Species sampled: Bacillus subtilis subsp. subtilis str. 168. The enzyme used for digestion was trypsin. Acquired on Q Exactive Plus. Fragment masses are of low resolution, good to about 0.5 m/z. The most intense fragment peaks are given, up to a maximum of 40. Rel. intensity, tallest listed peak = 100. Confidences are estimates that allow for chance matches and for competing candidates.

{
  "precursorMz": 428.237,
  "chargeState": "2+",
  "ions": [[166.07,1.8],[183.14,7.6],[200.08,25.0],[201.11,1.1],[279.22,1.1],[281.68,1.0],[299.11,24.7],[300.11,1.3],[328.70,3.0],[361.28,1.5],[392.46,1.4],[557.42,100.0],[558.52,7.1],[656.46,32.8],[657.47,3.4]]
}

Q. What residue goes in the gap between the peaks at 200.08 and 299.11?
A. Spacing 99.03 -> valine (V), residue mass 99.07.

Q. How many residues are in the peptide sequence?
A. The peptide is 8 residues long.

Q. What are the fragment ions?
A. 361.28 is y(3) +GER, 557.42 is y(5) +PV, 656.46 is y(6) +V, 328.70 is y(6)^2+, 200.08 is b(2) +AQ, 299.11 is b(3) +V, 183.14 is b(2)-17, 558.52 is y(5) 13C, 657.47 is y(6) 13C

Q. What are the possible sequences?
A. AQVPVGER (prob. 0.99)

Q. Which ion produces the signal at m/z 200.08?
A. Identity of m/z 200.08: b(2) - the first 2 residues (AQ), charge 1+.

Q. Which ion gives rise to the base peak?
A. mz=557.42; ion=y(5); description=the last 5 residues (PVGER), charge 1+

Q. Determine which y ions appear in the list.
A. y3, y5 and y6.

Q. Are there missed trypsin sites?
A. No missed sites.